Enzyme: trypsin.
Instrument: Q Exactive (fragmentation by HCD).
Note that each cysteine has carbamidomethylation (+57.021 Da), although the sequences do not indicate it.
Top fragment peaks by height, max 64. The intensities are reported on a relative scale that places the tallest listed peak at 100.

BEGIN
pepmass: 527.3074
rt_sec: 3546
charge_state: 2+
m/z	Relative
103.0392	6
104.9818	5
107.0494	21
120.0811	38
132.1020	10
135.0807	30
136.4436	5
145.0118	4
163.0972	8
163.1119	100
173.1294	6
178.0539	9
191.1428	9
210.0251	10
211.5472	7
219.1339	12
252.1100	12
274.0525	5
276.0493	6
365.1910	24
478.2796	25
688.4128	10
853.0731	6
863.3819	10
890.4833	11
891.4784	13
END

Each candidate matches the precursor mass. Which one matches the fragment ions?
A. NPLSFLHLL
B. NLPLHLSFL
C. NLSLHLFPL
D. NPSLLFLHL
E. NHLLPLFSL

NHLLPLFSL (E).

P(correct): 99%
Interpreted peaks: F immonium 120.0811 | b4 478.2796 | b3 365.1910 | y2 219.1339 | b2 252.1100 | b6 688.4128 | y1 132.1020